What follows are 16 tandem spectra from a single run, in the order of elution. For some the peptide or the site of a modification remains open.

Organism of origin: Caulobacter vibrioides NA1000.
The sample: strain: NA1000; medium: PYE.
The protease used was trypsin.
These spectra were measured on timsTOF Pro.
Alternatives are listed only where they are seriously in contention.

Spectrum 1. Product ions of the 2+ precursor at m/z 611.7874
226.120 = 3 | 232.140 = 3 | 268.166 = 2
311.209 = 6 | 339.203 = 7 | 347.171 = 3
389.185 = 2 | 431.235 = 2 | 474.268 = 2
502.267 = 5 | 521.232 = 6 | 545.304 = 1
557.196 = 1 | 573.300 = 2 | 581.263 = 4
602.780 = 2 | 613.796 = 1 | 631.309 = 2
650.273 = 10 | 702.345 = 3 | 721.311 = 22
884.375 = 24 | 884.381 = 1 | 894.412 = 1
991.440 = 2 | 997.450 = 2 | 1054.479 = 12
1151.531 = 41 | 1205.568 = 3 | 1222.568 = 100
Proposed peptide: APGLYAESSN(deam)GR
Match confidence: secure
Formula: C51H79N15O20
Monoisotopic mass: 1221.5626 Da
Backbone bonds with an ion: 9 of 11
Peak labels: 226.120 (b3) | 232.140 (y2) | 268.166 (PGL internal) | 311.209 (a4) | 339.203 (b4) | 347.171 (y3) | 474.268 (a5) | 502.267 (b5) | 521.232 (y5) | 545.304 (a6) | 573.300 (b6) | 602.780 (precursor-H2O++) | 631.309 (PGLYAE internal) | 650.273 (y6) | 702.345 (b7) | 721.311 (y7) | 884.375 (y8) | 991.440 (b10) | 997.450 (y9) | 1054.479 (y10) | 1151.531 (y11) | 1222.568 (precursor)

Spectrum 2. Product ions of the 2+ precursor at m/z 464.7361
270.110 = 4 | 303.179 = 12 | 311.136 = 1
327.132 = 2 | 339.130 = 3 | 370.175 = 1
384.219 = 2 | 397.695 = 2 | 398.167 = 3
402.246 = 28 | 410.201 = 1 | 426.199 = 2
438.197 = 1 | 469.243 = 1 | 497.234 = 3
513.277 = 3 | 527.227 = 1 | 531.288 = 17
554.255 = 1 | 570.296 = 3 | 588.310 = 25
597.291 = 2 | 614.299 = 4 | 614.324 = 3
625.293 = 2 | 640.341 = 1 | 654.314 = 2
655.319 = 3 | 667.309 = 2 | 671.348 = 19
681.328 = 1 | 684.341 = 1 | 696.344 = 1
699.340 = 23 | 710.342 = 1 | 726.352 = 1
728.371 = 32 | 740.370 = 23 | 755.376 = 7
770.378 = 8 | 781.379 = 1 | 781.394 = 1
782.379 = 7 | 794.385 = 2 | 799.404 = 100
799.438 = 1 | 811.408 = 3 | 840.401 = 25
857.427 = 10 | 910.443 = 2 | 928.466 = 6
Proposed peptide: AWT(-h2o)GEVGAR
Match confidence: probable
Formula: C41H61N13O12
Monoisotopic mass: 927.4563 Da
Backbone bonds with an ion: 6 of 8
Peak labels: 270.110 (T(-h2o)GE internal) | 303.179 (y3) | 402.246 (y4) | 513.277 (y5-H2O) | 527.227 (b5) | 531.288 (y5) | 570.296 (y6-H2O) | 588.310 (y6) | 654.314 (y7-NH3) | 671.348 (y7) | 840.401 (y8-NH3) | 857.427 (y8) | 928.466 (precursor)

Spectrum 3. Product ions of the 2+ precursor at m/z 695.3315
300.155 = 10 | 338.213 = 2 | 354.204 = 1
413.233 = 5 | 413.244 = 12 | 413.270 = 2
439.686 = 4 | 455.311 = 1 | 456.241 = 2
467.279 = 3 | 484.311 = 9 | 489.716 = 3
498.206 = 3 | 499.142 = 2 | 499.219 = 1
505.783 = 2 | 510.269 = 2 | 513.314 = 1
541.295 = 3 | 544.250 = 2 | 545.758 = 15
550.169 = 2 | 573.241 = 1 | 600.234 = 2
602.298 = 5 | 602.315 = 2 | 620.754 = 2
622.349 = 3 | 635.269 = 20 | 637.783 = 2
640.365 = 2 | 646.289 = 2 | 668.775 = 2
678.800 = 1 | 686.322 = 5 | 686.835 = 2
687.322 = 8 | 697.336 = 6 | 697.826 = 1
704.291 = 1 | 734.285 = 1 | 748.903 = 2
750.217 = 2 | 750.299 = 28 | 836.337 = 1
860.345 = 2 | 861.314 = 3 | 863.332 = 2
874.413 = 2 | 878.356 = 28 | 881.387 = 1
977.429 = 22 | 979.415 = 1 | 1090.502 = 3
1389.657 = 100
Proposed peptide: GEILVQN(deam)HC(cam)YR
Match confidence: secure
Formula: C59H92N18O19S
Monoisotopic mass: 1388.6507 Da
Backbone bonds with an ion: 7 of 10
Peak labels: 300.155 (b3) | 413.244 (b4) | 439.686 (y6++) | 456.241 (LVQN(deam) internal) | 498.206 (y3) | 545.758 (y8++) | 602.298 (y9++) | 622.349 (b6-H2O) | 635.269 (y4) | 640.365 (b6) | 686.322 (precursor-H2O++) | 750.299 (y5) | 878.356 (y6) | 977.429 (y7) | 1090.502 (y8) | 1389.657 (precursor)

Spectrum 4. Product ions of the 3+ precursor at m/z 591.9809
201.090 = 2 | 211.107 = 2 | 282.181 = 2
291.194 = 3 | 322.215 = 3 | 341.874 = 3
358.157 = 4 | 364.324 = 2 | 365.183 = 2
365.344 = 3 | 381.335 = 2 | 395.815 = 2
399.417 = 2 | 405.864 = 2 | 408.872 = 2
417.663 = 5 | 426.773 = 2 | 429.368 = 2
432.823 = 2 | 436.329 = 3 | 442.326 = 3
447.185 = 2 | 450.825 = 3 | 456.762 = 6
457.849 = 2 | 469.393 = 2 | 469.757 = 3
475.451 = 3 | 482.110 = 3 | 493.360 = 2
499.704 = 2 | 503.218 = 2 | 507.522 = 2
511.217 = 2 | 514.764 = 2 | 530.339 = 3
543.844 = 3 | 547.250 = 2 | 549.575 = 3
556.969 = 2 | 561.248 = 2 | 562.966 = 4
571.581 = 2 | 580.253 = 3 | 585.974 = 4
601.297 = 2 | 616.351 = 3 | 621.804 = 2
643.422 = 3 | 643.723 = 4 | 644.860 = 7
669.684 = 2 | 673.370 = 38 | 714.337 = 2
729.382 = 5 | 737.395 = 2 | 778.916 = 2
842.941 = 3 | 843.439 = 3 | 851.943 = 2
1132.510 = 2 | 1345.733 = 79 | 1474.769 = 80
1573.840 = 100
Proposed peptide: AEVEGGYRPGDLK(cam)AVR
Match confidence: favoured
Peak labels: 201.090 (b2) | 322.215 (y5++) | 358.157 (EVE internal) | 456.762 (y8++) | 530.339 (y4) | 585.974 (precursor-H2O+++) | 616.351 (y10++) | 643.422 (y5) | 644.860 (y11++) | 673.370 (y12++) | 729.382 (y13-NH3++) | 778.916 (y14-NH3++) | 842.941 (y15-H2O++) | 843.439 (y15-NH3++) | 851.943 (y15++) | 1345.733 (y12) | 1474.769 (y13) | 1573.840 (y14)

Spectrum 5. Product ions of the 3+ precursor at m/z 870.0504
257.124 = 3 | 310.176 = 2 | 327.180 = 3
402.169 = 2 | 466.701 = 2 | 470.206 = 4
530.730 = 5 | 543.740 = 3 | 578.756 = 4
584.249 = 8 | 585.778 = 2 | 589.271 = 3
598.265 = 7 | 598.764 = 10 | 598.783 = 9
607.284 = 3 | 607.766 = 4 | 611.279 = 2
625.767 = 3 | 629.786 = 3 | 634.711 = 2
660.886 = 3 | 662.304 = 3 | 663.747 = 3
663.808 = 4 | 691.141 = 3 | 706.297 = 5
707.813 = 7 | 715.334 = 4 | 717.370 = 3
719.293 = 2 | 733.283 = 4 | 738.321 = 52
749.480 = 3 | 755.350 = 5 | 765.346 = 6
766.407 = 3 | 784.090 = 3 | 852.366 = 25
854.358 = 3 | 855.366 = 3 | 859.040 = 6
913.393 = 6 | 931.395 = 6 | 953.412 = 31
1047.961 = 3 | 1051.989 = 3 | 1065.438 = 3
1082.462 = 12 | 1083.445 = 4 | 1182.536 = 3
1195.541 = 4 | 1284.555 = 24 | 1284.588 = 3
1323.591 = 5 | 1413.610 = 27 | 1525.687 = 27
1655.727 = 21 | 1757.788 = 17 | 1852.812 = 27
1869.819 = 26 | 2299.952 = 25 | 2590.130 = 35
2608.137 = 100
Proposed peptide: EDTC(cam)ARPTPGAGAQ(deam)IETNPGNC(cam)YK
Match confidence: probable
Formula: C106H166N32O41S2
Monoisotopic mass: 2607.1330 Da
Backbone bonds with an ion: 14 of 23
Peak labels: 257.124 (GAGA internal) | 310.176 (y2) | 470.206 (y3) | 578.756 (b11++) | 584.249 (y4) | 589.271 (y10-H2O++) | 598.265 (y10++) | 598.764 (y10++ iso1) | 733.283 (b6) | 738.321 (y6) | 852.366 (y7) | 913.393 (b8-H2O) | 931.395 (b8) | 953.412 (y8) | 1051.989 (y20++) | 1065.438 (y9-NH3) | 1082.462 (y9) | 1182.536 (y22++) | 1195.541 (y10) | 1284.555 (b13) | 1413.610 (b14) | 1655.727 (b16) | 1852.812 (b18-H2O) | 2608.137 (precursor)

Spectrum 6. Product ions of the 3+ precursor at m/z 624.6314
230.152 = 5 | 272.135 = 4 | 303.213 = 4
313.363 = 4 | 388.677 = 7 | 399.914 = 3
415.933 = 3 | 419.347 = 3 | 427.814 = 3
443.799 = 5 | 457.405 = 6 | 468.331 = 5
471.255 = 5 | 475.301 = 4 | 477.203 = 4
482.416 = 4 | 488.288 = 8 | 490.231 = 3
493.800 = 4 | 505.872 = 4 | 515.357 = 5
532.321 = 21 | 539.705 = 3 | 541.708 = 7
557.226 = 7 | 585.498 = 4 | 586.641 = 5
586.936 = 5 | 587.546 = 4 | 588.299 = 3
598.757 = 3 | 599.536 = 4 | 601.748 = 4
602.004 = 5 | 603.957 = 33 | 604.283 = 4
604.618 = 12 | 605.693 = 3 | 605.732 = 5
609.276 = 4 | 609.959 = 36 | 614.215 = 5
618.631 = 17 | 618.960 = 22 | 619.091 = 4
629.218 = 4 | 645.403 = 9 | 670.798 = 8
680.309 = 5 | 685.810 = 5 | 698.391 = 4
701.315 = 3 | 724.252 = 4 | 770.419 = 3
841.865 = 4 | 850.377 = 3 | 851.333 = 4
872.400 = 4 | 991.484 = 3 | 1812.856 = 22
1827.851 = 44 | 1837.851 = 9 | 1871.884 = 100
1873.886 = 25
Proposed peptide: KLNDPSGDFDNLGATKR, carrying an aluminium ion in place of three protons (+23.958 Da) at an undetermined site
Match confidence: probable
Peak labels: 303.213 (y2) | 471.255 (b4) | 475.301 (y4) | 532.321 (y5) | 557.226 (b10++) | 605.732 (b11-NH3++) | 609.276 (y11++) | 618.631 (precursor-H2O+++) | 618.960 (precursor-NH3+++) | 645.403 (y6) | 670.798 (b12++) | 701.315 (y13++) | 851.333 (b8) | 872.400 (y16++) | 1871.884 (precursor)

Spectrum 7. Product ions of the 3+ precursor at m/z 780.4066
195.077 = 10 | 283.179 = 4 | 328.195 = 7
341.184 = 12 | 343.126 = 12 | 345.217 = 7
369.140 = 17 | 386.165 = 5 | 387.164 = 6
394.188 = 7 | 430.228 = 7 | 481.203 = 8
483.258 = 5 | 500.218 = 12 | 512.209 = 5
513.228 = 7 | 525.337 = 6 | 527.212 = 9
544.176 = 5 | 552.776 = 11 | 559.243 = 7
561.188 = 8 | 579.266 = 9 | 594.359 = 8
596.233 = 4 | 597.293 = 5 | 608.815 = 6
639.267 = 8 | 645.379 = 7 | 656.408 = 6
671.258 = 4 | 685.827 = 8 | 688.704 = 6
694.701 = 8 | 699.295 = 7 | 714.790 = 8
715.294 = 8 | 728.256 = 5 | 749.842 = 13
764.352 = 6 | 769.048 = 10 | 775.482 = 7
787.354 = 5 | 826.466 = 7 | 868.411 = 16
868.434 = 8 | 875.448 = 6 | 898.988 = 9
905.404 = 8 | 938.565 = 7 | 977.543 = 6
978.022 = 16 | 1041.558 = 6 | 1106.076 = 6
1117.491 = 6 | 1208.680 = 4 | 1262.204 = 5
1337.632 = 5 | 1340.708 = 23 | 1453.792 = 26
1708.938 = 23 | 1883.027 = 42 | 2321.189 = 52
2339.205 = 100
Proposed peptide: QEQASSGVVIN(deam)GTEPGKPITPTK
Match confidence: probable
Formula: C100H167N27O37
Monoisotopic mass: 2338.2016 Da
Backbone bonds with an ion: 12 of 22
Peak labels: 283.179 (PGK internal) | 345.217 (y3) | 369.140 (b3-NH3) | 386.165 (b3) | 527.212 (b5-NH3) | 594.359 (PGKPIT internal) | 656.408 (y6) | 671.258 (b7-NH3) | 787.354 (b8) | 826.466 (y16++) | 868.411 (b9-H2O) | 938.565 (y9) | 977.543 (y20++) | 1041.558 (y21++) | 1106.076 (y22++) | 1340.708 (y13) | 1453.792 (y14) | 1708.938 (y17) | 1883.027 (y19) | 2339.205 (precursor)

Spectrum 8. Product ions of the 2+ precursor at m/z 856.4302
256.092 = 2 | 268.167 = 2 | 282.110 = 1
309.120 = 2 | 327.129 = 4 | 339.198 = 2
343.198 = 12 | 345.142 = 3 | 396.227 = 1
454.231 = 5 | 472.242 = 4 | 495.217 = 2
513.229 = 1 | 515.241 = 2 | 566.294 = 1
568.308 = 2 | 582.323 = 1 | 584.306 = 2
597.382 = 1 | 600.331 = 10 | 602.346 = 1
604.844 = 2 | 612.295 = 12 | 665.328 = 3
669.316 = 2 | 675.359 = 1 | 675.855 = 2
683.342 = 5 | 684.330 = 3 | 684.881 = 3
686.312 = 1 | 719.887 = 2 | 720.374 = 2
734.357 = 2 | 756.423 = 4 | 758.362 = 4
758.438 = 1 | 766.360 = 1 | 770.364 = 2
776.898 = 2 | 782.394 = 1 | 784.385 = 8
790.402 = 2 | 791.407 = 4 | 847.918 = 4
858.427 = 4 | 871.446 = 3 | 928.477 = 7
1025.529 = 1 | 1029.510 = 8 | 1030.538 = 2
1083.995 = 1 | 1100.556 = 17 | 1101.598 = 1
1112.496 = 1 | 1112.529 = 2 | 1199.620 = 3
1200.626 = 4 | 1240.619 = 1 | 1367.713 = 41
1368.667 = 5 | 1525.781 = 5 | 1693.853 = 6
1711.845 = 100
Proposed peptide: GESAPAVATGDGVKEPLN
Match confidence: secure
Formula: C72H118N20O28
Monoisotopic mass: 1710.8424 Da
Backbone bonds with an ion: 13 of 17
Peak labels: 256.092 (b3-H2O) | 268.167 (PAV internal) | 327.129 (b4-H2O) | 343.198 (y3) | 345.142 (b4) | 454.231 (y4-H2O) | 472.242 (y4) | 495.217 (b6-H2O) | 513.229 (b6) | 582.323 (y5-H2O) | 584.306 (a7) | 600.331 (y5) | 612.295 (b7) | 665.328 (b8-H2O) | 675.359 (y14-H2O++) | 675.855 (y14-NH3++) | 683.342 (b8) | 719.887 (y15++) | 756.423 (y7) | 766.360 (b9-H2O) | 784.385 (b9) | 790.402 (b17++) | 847.918 (precursor-NH3++) | 871.446 (y8) | 928.477 (y9) | 1029.510 (y10) | 1100.556 (y11) | 1112.529 (b13) | 1199.620 (y12) | 1200.626 (y12 iso1) | 1240.619 (b14) | 1367.713 (y14) | 1525.781 (y16) | 1711.845 (precursor)

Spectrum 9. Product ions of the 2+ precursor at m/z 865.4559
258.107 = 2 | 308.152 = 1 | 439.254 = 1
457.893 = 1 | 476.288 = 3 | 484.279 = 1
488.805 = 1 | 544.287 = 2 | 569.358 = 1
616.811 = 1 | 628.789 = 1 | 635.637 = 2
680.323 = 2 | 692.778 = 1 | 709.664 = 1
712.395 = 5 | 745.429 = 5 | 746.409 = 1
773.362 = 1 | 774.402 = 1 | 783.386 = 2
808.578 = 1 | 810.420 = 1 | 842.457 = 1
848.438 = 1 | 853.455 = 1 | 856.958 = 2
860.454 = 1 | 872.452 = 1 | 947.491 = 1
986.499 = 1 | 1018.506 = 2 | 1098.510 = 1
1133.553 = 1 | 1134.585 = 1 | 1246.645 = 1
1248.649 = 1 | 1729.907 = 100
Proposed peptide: LAGELLDASN(deam)NRGTAVK
Match confidence: favoured
Also possible: LAGELLDASNN(deam)RGTAVK - outside chance; LAGELLDASNNR(cit)GTAVK - outside chance
The doubt is over which residue is modified.
Peak labels under the best match: 484.279 (b5) | 712.395 (b7) | 745.429 (y7) | 783.386 (b16-H2O++) | 842.457 (y8-H2O) | 856.958 (precursor-NH3++) | 860.454 (y8) | 947.491 (y9) | 1133.553 (y11) | 1246.645 (y12) | 1729.907 (precursor)

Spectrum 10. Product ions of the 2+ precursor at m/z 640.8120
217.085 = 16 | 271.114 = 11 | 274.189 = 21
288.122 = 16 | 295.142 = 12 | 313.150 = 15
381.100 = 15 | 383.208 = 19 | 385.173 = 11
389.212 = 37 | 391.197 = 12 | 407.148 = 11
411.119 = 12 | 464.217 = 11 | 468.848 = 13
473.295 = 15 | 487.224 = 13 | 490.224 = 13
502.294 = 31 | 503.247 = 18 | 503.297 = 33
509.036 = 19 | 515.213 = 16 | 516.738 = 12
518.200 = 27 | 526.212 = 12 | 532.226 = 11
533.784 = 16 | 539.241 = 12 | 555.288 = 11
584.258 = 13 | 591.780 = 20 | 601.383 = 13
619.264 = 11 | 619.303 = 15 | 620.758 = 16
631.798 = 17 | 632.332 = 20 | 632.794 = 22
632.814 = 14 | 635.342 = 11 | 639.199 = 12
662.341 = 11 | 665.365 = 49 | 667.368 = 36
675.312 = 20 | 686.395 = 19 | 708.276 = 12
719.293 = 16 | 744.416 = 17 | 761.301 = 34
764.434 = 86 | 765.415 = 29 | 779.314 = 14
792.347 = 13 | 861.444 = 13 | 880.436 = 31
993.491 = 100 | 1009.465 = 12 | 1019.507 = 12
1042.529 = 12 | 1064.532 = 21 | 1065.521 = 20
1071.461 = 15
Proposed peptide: TDAN(deam)NVYIDVR
Match confidence: uncertain
Also possible: TDANN(deam)VYIDVR - uncertain
The doubt is over which residue is modified.
Peak labels under the best match: 217.085 (b2) | 274.189 (y2) | 288.122 (b3) | 389.212 (y3) | 502.294 (y4) | 631.798 (precursor-H2O++) | 665.365 (y5) | 761.301 (b7-H2O) | 764.434 (y6) | 779.314 (b7) | 861.444 (y7-NH3) | 993.491 (y8) | 1064.532 (y9)

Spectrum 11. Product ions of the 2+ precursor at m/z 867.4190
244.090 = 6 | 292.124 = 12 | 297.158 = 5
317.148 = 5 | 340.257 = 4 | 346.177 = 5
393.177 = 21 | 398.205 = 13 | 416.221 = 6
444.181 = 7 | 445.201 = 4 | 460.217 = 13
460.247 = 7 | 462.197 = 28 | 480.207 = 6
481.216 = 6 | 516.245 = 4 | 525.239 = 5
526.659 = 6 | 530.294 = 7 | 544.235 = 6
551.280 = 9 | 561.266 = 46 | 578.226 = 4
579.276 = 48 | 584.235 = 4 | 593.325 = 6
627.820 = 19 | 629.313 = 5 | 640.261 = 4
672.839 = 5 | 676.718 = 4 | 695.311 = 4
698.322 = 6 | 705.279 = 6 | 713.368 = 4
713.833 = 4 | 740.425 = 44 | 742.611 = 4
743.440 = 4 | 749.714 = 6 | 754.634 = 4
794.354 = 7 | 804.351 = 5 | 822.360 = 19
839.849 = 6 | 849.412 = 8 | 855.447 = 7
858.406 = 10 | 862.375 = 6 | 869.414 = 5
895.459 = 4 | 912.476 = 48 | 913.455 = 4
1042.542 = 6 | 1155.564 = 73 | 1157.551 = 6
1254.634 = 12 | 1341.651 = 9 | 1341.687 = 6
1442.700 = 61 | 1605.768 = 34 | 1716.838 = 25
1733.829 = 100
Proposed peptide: GAYTSVNQ(deam)GDPLANTPK
Match confidence: uncertain
Also possible: GAYTSVN(deam)QGDPLANTPK - uncertain
The doubt is over which residue is modified.
Peak labels under the best match: 244.090 (NQ(deam) internal) | 292.124 (b3) | 393.177 (b4) | 462.197 (b5-H2O) | 480.207 (b5) | 530.294 (y5) | 551.280 (a6) | 561.266 (b6-H2O) | 579.276 (b6) | 627.820 (y12++) | 740.425 (y7) | 804.351 (b8-H2O) | 822.360 (b8) | 855.447 (y8) | 858.406 (precursor-H2O++) | 895.459 (y9-NH3) | 912.476 (y9) | 1155.564 (y11) | 1254.634 (y12) | 1341.651 (y13) | 1442.700 (y14) | 1605.768 (y15) | 1733.829 (precursor)

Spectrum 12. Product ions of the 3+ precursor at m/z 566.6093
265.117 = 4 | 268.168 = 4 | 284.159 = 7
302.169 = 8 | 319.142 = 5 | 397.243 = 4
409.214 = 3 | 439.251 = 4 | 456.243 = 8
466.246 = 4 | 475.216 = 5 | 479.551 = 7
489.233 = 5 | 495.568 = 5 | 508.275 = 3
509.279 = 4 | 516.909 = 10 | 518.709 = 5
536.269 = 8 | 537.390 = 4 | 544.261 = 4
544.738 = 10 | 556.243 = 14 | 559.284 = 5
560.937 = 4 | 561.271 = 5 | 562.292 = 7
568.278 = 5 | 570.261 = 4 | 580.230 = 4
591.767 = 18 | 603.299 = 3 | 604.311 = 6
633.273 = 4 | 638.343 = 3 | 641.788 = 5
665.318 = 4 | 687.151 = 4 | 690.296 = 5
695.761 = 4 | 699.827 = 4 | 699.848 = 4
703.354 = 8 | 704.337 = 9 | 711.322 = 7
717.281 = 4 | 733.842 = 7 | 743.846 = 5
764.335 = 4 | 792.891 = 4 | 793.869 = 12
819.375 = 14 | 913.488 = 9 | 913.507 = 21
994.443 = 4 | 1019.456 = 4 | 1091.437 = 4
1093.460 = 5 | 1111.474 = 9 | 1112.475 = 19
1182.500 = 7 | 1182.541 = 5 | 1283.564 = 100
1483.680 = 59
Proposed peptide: LTSITAYEN(deam)THGFSR
Match confidence: secure
Formula: C74H112N20O26
Monoisotopic mass: 1696.8057 Da
Backbone bonds with an ion: 10 of 14
Peak labels: 284.159 (b3-H2O) | 302.169 (b3) | 397.243 (b4-H2O) | 409.214 (y3) | 466.246 (y4) | 556.243 (y9++) | 560.937 (precursor-NH3+++) | 561.271 (precursor-NH3+++ iso1) | 591.767 (y10++) | 603.299 (y5) | 633.273 (y11-H2O++) | 704.337 (y6) | 733.842 (y13-NH3++) | 819.375 (y7) | 1093.460 (y9-H2O) | 1111.474 (y9) | 1182.500 (y10) | 1283.564 (y11) | 1483.680 (y13)

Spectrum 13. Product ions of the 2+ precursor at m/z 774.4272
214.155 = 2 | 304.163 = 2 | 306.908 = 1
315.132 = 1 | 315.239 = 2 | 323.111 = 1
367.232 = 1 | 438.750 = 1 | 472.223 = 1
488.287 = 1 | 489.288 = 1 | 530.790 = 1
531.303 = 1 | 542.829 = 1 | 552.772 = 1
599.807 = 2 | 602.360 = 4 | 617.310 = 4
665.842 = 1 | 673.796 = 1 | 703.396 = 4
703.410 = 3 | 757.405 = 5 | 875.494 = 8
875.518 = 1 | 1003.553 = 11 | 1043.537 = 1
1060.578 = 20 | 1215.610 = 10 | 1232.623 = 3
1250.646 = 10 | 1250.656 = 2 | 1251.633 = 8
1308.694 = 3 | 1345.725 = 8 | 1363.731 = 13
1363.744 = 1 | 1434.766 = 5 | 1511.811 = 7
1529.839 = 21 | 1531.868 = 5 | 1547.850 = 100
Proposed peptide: LAIW(kyn)GQTATGELKR
Match confidence: probable
Formula: C68H114N20O21
Monoisotopic mass: 1546.8467 Da
Backbone bonds with an ion: 8 of 13
Peak labels: 488.287 (b4) | 530.790 (y10++) | 602.360 (y5) | 617.310 (y11-NH3++) | 703.410 (y6) | 875.494 (y8) | 1003.553 (y9) | 1060.578 (y10) | 1250.646 (y11) | 1345.725 (y12-H2O) | 1363.731 (y12) | 1434.766 (y13) | 1547.850 (precursor)

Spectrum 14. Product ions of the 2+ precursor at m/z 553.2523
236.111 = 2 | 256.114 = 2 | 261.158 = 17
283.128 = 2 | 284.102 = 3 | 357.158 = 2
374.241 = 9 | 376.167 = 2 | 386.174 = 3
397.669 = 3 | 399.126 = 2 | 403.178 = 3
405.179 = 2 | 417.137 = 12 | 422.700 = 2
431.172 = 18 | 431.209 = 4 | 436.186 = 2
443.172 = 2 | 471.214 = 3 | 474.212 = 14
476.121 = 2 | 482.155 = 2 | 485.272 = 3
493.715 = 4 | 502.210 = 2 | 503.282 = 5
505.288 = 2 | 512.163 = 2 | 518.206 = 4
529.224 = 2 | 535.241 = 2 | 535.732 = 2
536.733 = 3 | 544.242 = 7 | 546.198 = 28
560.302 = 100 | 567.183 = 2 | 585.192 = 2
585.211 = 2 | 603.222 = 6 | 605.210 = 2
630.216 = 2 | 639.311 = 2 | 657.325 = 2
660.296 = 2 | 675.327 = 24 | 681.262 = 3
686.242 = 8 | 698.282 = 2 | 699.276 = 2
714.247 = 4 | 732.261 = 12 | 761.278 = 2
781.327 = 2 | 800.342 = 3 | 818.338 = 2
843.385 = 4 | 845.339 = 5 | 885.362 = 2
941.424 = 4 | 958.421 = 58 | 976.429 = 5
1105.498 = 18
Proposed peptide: FD(-h2o)WDGEIGGK
Match confidence: probable
Formula: C51H68N12O16
Monoisotopic mass: 1104.4876 Da
Backbone bonds with an ion: 7 of 9
Peak labels: 261.158 (y3) | 284.102 (D(-h2o)W internal) | 374.241 (y4) | 399.126 (D(-h2o)WD internal) | 403.178 (a3) | 422.700 (y8-NH3++) | 431.172 (b3) | 431.209 (y8++) | 485.272 (y5-H2O) | 503.282 (y5) | 518.206 (a4) | 544.242 (precursor-H2O++) | 546.198 (b4) | 560.302 (y6) | 585.211 (b5-H2O) | 603.222 (b5) | 657.325 (y7-H2O) | 675.327 (y7) | 714.247 (b6-H2O) | 732.261 (b6) | 843.385 (y8-H2O) | 845.339 (b7) | 958.421 (y9) | 1105.498 (precursor)

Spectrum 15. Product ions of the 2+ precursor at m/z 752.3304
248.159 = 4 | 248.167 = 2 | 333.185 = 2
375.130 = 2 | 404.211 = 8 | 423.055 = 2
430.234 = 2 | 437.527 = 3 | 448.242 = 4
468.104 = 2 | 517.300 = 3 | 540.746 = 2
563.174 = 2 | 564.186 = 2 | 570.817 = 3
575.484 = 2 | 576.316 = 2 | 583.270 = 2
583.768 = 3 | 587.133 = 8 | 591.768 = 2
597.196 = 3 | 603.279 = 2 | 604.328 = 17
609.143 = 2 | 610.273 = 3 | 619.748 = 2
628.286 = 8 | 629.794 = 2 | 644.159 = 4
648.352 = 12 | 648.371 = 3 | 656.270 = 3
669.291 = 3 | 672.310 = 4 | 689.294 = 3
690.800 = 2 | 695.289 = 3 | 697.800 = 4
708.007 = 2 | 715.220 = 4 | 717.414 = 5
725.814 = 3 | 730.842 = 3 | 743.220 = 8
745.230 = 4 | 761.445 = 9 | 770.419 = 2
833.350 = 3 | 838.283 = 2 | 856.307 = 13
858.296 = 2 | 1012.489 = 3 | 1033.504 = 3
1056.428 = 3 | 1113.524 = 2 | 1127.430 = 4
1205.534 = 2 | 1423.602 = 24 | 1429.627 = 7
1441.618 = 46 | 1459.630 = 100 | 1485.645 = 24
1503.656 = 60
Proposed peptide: DMNSDGVISLAETK, carrying an aluminium ion in place of three protons (+23.958 Da) at an undetermined site
Match confidence: uncertain
Peak labels: 248.159 (y2) | 430.234 (y4-H2O) | 448.242 (y4) | 587.133 (b5) | 644.159 (b6) | 648.352 (y6) | 743.220 (b7) | 761.445 (y7) | 838.283 (b8-H2O) | 856.307 (b8) | 1056.428 (b10) | 1503.656 (precursor)

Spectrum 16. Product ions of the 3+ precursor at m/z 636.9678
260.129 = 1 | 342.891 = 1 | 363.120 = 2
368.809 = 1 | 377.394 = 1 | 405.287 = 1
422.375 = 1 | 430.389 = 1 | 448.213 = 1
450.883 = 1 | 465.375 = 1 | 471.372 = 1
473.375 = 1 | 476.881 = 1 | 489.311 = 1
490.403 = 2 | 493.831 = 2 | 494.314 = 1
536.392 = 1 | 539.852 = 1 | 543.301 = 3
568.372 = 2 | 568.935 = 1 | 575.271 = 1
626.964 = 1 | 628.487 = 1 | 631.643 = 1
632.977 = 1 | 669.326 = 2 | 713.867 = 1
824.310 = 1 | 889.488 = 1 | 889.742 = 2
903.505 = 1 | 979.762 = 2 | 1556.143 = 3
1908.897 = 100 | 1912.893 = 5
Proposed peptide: SENLQDVPVSVAAISGER plus a calcium ion in place of two protons (+37.947 Da), site not determined
Match confidence: uncertain
Peak labels: 448.213 (y4) | 543.301 (y11++) | 669.326 (y13++) | 824.310 (b7) | 889.488 (y9) | 1908.897 (precursor)